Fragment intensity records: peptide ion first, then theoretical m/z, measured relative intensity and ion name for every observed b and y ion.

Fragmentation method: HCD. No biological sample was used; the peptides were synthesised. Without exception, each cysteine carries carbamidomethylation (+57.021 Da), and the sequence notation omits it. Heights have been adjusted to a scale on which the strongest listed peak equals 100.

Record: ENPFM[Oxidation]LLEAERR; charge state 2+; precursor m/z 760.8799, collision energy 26
> 175.119 49 y1
> 244.093 11 b2
> 331.220 97 y2
> 531.300 34 y4
> 639.337 63 y10^2
> 660.342 8 y5
> 696.359 100 y11^2
> 990.460 11 b8
> 1190.540 8 b10
> 1346.641 9 b11

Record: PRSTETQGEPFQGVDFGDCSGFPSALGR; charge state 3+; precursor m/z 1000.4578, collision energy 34
> 175.119 28 y1
> 232.140 16 y2
> 254.161 13 b2
> 345.224 12 y3
> 416.262 8 y4
> 429.209 6 b8^2
> 493.731 8 b9^2
> 503.294 7 y5
> 542.257 14 b10^2
> 571.283 18 b5
> 600.346 96 y6
> 672.331 13 b6
> 708.331 11 b13^2
> 747.415 14 y7
> 800.390 19 b7
> 804.436 29 y8
> 815.379 6 b15^2
> 857.411 28 b8
> 891.468 34 y9
> 986.454 100 b9
> 1051.499 45 y10
> 1166.526 17 y11
> 1223.547 44 y12
> 1230.575 15 b11
> 1370.616 21 y13
> 1415.655 9 b13
> 1485.643 28 y14
> 1629.750 13 b15
> 1641.733 9 y16

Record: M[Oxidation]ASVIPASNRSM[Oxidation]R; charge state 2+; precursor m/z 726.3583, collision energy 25
> 175.119 80 y1
> 219.080 56 b2
> 405.180 63 b4
> 467.730 67 y8^2
> 518.264 89 b5
> 686.354 50 b7
> 934.452 100 y8
> 1047.536 35 y9

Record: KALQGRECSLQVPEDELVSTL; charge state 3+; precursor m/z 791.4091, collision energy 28
> 132.102 8 y1
> 233.150 30 y2
> 320.182 16 y3
> 572.301 5 b10^2
> 636.330 32 b11^2
> 685.864 89 b12^2
> 734.390 5 b13^2
> 798.912 14 b14^2
> 856.425 24 b15^2
> 920.947 95 b16^2
> 977.489 100 b17^2
> 1002.499 4 y9
> 1027.023 46 b18^2
> 1070.539 12 b19^2
> 1370.721 8 b12

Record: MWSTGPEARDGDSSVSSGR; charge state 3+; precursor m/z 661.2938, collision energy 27
> 318.127 13 b2
> 405.159 2 b3
> 406.204 1 y4
> 597.279 4 y12^2
> 679.337 2 y7
> 710.327 13 y14^2
> 738.837 18 y15^2
> 789.361 22 y16^2
> 794.364 1 y8
> 832.877 100 y17^2
> 851.385 1 y9
> 925.917 18 y18^2

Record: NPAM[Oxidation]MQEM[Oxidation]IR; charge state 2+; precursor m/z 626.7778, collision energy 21
> 175.119 31 y1
> 212.103 39 b2
> 283.140 28 b3
> 288.203 17 y2
> 430.175 17 b4
> 521.230 51 y8^2
> 564.281 17 y4
> 569.756 100 y9^2
> 692.340 24 y5
> 823.380 54 y6
> 970.415 68 y7

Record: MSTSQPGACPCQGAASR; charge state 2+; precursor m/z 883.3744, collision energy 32
> 175.119 2 y1
> 219.080 3 b2
> 262.151 1 y2
> 320.127 1 b3
> 333.188 3 y3
> 407.159 2 b4
> 461.247 4 y5
> 503.713 2 y9^2
> 535.218 3 b5
> 589.305 1 y6
> 616.269 35 y12^2
> 749.336 1 y7
> 760.329 1 b8
> 846.389 28 y8
> 1006.419 15 y9
> 1077.456 4 y10
> 1134.478 10 y11
> 1231.531 100 y12
> 1359.589 3 y13
> 1446.621 1 y14

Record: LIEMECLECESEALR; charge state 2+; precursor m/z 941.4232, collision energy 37
> 175.119 44 y1
> 227.175 90 b2
> 288.203 12 y2
> 356.218 56 b3
> 359.240 36 y3
> 487.258 6 b4
> 488.283 12 y4
> 575.315 48 y5
> 704.357 22 y6
> 776.332 2 b6
> 864.388 92 y7
> 993.431 100 y8
> 1106.515 62 y9
> 1266.545 81 y10
> 1395.588 46 y11
> 1526.628 33 y12
> 1655.671 17 y13

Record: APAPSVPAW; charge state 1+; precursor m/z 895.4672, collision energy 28
> 169.097 15 b2
> 205.097 3 y1
> 240.134 7 b3
> 276.134 4 y2
> 337.187 20 b4
> 373.187 68 y3
> 472.255 7 y4
> 523.287 100 b6
> 559.287 1 y5
> 620.340 3 b7
> 656.340 34 y6
> 691.377 9 b8
> 727.377 4 y7
> 824.430 3 y8

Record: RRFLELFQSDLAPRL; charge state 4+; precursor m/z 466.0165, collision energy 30
> 132.102 5 y1
> 193.132 6 y3^2
> 228.650 2 y4^2
> 285.192 1 y5^2
> 287.185 1 b4^2
> 288.203 2 y2
> 351.706 14 b5^2
> 364.210 1 b8^3
> 385.256 75 y3
> 408.248 31 b6^2
> 456.293 48 y4
> 481.782 54 b7^2
> 545.811 32 b8^2
> 569.377 33 y5
> 580.327 7 y10^2
> 589.327 7 b9^2
> 646.841 100 b10^2
> 684.404 10 y6
> 701.390 3 y12^2
> 702.405 1 b5
> 703.383 9 b11^2
> 771.436 9 y7
> 815.489 1 b6

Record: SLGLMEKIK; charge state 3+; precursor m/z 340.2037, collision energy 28
> 147.113 15 y1
> 201.123 12 b2
> 258.145 7 b3
> 260.197 13 y2
> 324.691 17 y5^2
> 371.229 10 b4
> 381.233 10 y6^2
> 388.292 18 y3
> 409.744 19 y7^2
> 466.286 3 y8^2
> 502.269 26 b5
> 517.334 40 y4
> 648.375 100 y5
> 761.459 4 y6
> 818.480 13 y7

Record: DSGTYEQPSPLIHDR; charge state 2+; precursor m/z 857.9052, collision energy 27
> 175.119 11 y1
> 361.135 5 b4
> 427.205 20 y3
> 524.199 7 b5
> 540.289 6 y4
> 653.241 12 b6
> 677.841 8 y11^2
> 750.426 13 y6
> 781.300 11 b7
> 800.392 8 y14^2
> 934.510 100 y8
> 1062.569 18 y9
> 1191.612 17 y10
> 1354.675 6 y11